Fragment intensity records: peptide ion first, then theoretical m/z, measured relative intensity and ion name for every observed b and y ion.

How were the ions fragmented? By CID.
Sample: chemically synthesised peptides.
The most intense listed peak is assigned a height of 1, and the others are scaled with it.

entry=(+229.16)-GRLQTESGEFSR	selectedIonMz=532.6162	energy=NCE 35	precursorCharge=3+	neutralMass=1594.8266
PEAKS
175.119 [0.07] [y1+]
222.150 [0.03] [b2++]
262.151 [0.02] [y2+]
278.692 [0.01] [b3++]
287.192 [0.01] [b1+]
341.661 [0.01] [y6++]
342.721 [0.03] [b4++]
393.245 [0.03] [b5++]
409.219 [0.30] [y3+]
443.293 [0.07] [b2+]
457.766 [0.17] [b6++]
501.283 [0.10] [b7++]
520.736 [0.12] [y9++]
538.262 [0.03] [y4+]
556.377 [0.05] [b3+]
577.278 [0.02] [y10++]
594.315 [1.00] [b9++]
595.283 [0.31] [y5+]
655.328 [0.02] [y11++]
667.849 [0.34] [b10++]
682.315 [0.36] [y6+]
684.435 [0.06] [b4+]
711.365 [0.35] [b11++]
811.358 [0.10] [y7+]
912.406 [0.07] [y8+]
914.526 [0.01] [b6+]
1040.464 [0.01] [y9+]
1153.548 [0.01] [y10+]
1187.622 [0.02] [b9+]

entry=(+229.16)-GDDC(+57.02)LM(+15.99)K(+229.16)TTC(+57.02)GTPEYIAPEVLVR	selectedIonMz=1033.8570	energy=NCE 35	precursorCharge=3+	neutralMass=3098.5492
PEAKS
387.271 [0.03] [y3+]
402.219 [0.16] [b2+]
486.340 [0.16] [y4+]
517.246 [0.39] [b3+]
530.313 [0.04] [y9++]
643.361 [0.05] [y11++]
647.830 [0.07] [b7++]
677.276 [0.11] [b4+]
693.885 [0.05] [y12++]
698.354 [0.16] [b8++]
712.435 [0.30] [y6+]
722.396 [0.04] [y13++]
748.878 [0.11] [b9++]
783.472 [0.35] [y7+]
790.360 [0.09] [b5+]
802.411 [0.04] [y14++]
828.893 [0.18] [b10++]
852.935 [0.11] [y15++]
857.404 [0.20] [b11++]
896.556 [0.28] [y8+]
903.459 [0.08] [y16++]
907.928 [0.66] [b12++]
937.396 [0.08] [b6+]
956.454 [0.11] [b13++]
1020.976 [0.12] [b14++]
1059.620 [0.32] [y9+]
1082.088 [0.15] [y17++]
1102.507 [0.24] [b15++]
1155.605 [0.08] [y18++]
1159.049 [0.42] [b16++]
1188.662 [0.14] [y10+]
1194.568 [0.31] [b17++]
1212.147 [0.04] [y19++]
1243.094 [0.01] [b18++]
1285.715 [1.00] [y11+]
1292.163 [0.68] [y20++]
1294.654 [0.05] [b7+]
1307.616 [0.15] [b19++]
1349.676 [0.42] [y21++]
1357.150 [0.14] [b20++]
1386.763 [0.15] [y12+]
1395.701 [0.03] [b8+]
1413.692 [0.18] [b21++]
1443.784 [0.19] [y13+]
1463.226 [0.18] [b22++]
1496.749 [0.03] [b9+]
1603.815 [0.11] [y14+]
1704.863 [0.08] [y15+]
1713.801 [0.01] [b11+]
1805.910 [0.05] [y16+]
1814.849 [0.03] [b12+]
1911.901 [0.04] [b13+]

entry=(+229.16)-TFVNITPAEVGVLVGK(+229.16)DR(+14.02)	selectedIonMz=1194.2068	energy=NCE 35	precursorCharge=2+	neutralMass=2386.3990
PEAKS
478.286 [0.11] [b2+]
577.355 [0.19] [b3+]
661.419 [0.02] [y3+]
691.398 [0.55] [b4+]
693.419 [0.02] [y11++]
718.441 [0.13] [y4+]
741.946 [0.07] [y12++]
792.470 [0.02] [y13++]
804.482 [0.53] [b5+]
817.509 [0.08] [y5+]
849.012 [0.02] [y14++]
905.529 [0.71] [b6+]
930.593 [0.12] [y6+]
955.567 [0.03] [y16++]
1002.582 [0.02] [b7+]
1029.101 [0.05] [y17++]
1029.662 [0.08] [y7+]
1042.630 [0.06] [b16++]
1073.619 [0.08] [b8+]
1086.683 [0.28] [y8+]
1100.143 [0.31] [b17++]
1185.752 [0.35] [y9+]
1202.662 [0.10] [b9+]
1301.730 [0.13] [b10+]
1314.794 [0.05] [y10+]
1358.752 [0.03] [b11+]
1385.831 [0.05] [y11+]
1457.820 [0.10] [b12+]
1482.884 [1.00] [y12+]
1570.904 [0.05] [b13+]
1583.932 [0.48] [y13+]
1669.973 [0.04] [b14+]
1697.016 [0.11] [y14+]
1726.994 [0.02] [b15+]
1811.059 [0.20] [y15+]
1910.127 [0.06] [y16+]

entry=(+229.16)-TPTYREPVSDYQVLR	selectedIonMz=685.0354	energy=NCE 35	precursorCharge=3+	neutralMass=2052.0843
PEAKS
288.203 [0.04] [y2+]
331.218 [0.27] [b1+]
387.271 [0.05] [y3+]
424.745 [0.42] [b5++]
489.266 [0.45] [b6++]
490.264 [0.04] [y8++]
515.330 [0.08] [y4+]
529.318 [0.21] [b3+]
537.793 [0.03] [b7++]
538.790 [0.08] [y9++]
587.327 [0.13] [b8++]
603.312 [0.02] [y10++]
630.843 [0.13] [b9++]
678.393 [1.00] [y5+]
688.356 [0.10] [b10++]
692.382 [0.10] [b4+]
762.894 [0.05] [y12++]
769.888 [0.18] [b11++]
793.420 [0.09] [y6+]
813.418 [0.04] [y13++]
833.917 [0.38] [b12++]
848.483 [0.03] [b5+]
861.944 [0.58] [y14++]
880.452 [0.29] [y7+]
883.452 [0.29] [b13++]
939.994 [0.50] [b14++]
977.525 [0.02] [b6+]
979.521 [0.05] [y8+]
1076.573 [0.41] [y9+]
1205.616 [0.11] [y10+]

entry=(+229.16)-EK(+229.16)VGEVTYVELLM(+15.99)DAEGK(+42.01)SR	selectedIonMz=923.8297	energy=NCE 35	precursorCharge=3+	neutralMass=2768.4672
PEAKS
262.151 [0.02] [y2+]
345.182 [0.01] [y6++]
359.213 [0.01] [b1+]
432.257 [0.04] [y3+]
489.278 [0.20] [y4+]
501.305 [0.09] [b5++]
532.756 [0.02] [y9++]
550.839 [0.10] [b6++]
589.298 [0.12] [y10++]
601.363 [0.20] [b7++]
618.321 [0.13] [y5+]
653.819 [0.01] [y11++]
682.895 [0.35] [b8++]
689.358 [0.20] [y6+]
703.353 [0.01] [y12++]
732.429 [0.45] [b9++]
784.885 [0.02] [y13++]
796.950 [1.00] [b10++]
804.385 [0.23] [y7+]
815.539 [0.02] [b3+]
835.409 [0.02] [y14++]
853.492 [0.97] [b11++]
872.561 [0.03] [b4+]
910.034 [0.37] [b12++]
951.420 [0.25] [y8+]
983.552 [0.20] [b13++]
1001.603 [0.10] [b5+]
1027.509 [0.02] [y18++]
1041.066 [0.30] [b14++]
1064.504 [0.19] [y9+]
1076.584 [0.18] [b15++]
1100.672 [0.03] [b6+]
1141.105 [0.34] [b16++]
1169.616 [0.02] [b17++]
1177.588 [0.11] [y10+]
1201.719 [0.02] [b7+]
1206.138 [0.03] [y19++]
1254.669 [0.40] [b18++]
1298.185 [0.03] [b19++]
1306.631 [0.18] [y11+]
1364.783 [0.03] [b8+]
1405.699 [0.04] [y12+]
1463.851 [0.03] [b9+]
1568.762 [0.01] [y13+]
1592.894 [0.02] [b10+]
1705.978 [0.01] [b11+]

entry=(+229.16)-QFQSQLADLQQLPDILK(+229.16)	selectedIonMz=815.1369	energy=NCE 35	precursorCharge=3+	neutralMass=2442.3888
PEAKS
301.726 [0.05] [y3++]
358.229 [0.05] [b1+]
359.239 [0.04] [y4++]
376.276 [0.85] [y1+]
464.307 [0.02] [y6++]
489.360 [0.98] [y2+]
505.297 [0.06] [b2+]
528.337 [0.02] [y7++]
602.444 [1.00] [y3+]
633.356 [0.22] [b3+]
648.908 [0.04] [y9++]
706.422 [0.10] [y10++]
717.471 [0.12] [y4+]
720.388 [0.05] [b4+]
741.940 [0.04] [y11++]
798.482 [0.08] [y12++]
848.446 [0.29] [b5+]
862.511 [0.02] [y13++]
906.027 [0.18] [y14++]
927.608 [0.37] [y6+]
961.530 [0.24] [b6+]
970.057 [0.03] [y15++]
1032.568 [0.36] [b7+]
1043.591 [0.01] [y16++]
1055.666 [0.16] [y7+]
1147.594 [0.38] [b8+]
1183.725 [0.06] [y8+]
1260.679 [0.36] [b9+]
1388.737 [0.15] [b10+]
1516.796 [0.09] [b11+]
1629.880 [0.20] [b12+]

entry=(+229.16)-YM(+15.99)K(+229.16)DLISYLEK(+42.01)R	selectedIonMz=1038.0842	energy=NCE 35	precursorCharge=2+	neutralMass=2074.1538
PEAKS
345.224 [0.23] [y2+]
393.234 [0.05] [b1+]
474.267 [0.07] [y3+]
475.769 [0.02] [y7++]
540.269 [0.01] [b2+]
587.351 [0.08] [y4+]
619.865 [0.01] [b6++]
663.381 [0.02] [b7++]
744.912 [0.05] [b8++]
750.414 [0.10] [y5+]
768.453 [0.08] [y10++]
801.454 [0.05] [b9++]
837.446 [0.25] [y6+]
841.971 [0.04] [y11++]
865.976 [0.08] [b10++]
897.527 [0.03] [b3+]
950.531 [0.20] [y7+]
1012.554 [0.34] [b4+]
1063.615 [1.00] [y8+]
1125.638 [0.05] [b5+]
1178.642 [0.13] [y9+]
1238.722 [0.11] [b6+]
1325.754 [0.02] [b7+]
1488.817 [0.03] [b8+]
1535.899 [0.04] [y10+]
1601.901 [0.04] [b9+]
1682.935 [0.03] [y11+]
1730.944 [0.12] [b10+]
1901.049 [0.06] [b11+]

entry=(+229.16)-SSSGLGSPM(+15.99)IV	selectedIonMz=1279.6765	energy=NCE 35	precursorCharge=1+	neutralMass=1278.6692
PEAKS
404.234 [0.03] [b2+]
475.258 [0.04] [y4+]
491.266 [0.04] [b3+]
548.288 [0.11] [b4+]
661.372 [0.26] [b5+]
718.393 [0.21] [b6+]
789.417 [0.02] [y8+]
805.425 [1.00] [b7+]
876.450 [0.02] [y9+]
902.478 [0.02] [b8+]
963.482 [0.02] [y10+]
1049.513 [0.16] [b9+]
1162.598 [0.40] [b10+]

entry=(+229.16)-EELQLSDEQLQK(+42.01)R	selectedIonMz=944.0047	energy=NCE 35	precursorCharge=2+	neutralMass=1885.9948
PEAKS
345.224 [0.03] [y2+]
359.213 [0.15] [b1+]
473.283 [0.05] [y3+]
488.255 [0.35] [b2+]
523.267 [0.01] [y8++]
586.367 [0.06] [y4+]
601.339 [0.25] [b3+]
700.381 [0.01] [y11++]
714.426 [0.26] [y5+]
729.398 [0.54] [b4+]
764.902 [0.01] [y12++]
842.482 [0.30] [b5+]
843.468 [1.00] [y6+]
856.949 [0.03] [b12++]
929.514 [0.10] [b6+]
958.495 [0.12] [y7+]
1044.541 [0.79] [b7+]
1045.527 [0.68] [y8+]
1158.611 [0.33] [y9+]
1173.584 [0.18] [b8+]
1286.670 [0.15] [y10+]
1301.642 [0.13] [b9+]
1399.754 [0.22] [y11+]
1414.726 [0.10] [b10+]
1528.797 [0.13] [y12+]
1542.785 [0.09] [b11+]
1712.890 [0.08] [b12+]

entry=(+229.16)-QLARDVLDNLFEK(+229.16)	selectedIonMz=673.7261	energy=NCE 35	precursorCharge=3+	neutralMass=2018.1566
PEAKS
349.729 [0.01] [b4++]
358.229 [0.05] [b1+]
376.276 [0.09] [y1+]
407.243 [0.14] [b5++]
456.777 [0.02] [b6++]
471.313 [0.01] [b2+]
505.318 [0.13] [y2+]
513.319 [0.07] [b7++]
542.350 [0.02] [b3+]
570.832 [1.00] [b8++]
627.854 [0.19] [b9++]
652.387 [0.22] [y3+]
661.364 [0.03] [y9++]
684.396 [0.10] [b10++]
757.930 [0.07] [b11++]
765.471 [0.05] [y4+]
774.933 [0.02] [y11++]
813.478 [0.02] [b5+]
822.451 [0.08] [b12++]
831.475 [0.10] [y12++]
879.514 [0.36] [y5+]
994.541 [0.02] [y6+]
1140.657 [0.02] [b8+]
1206.693 [0.01] [y8+]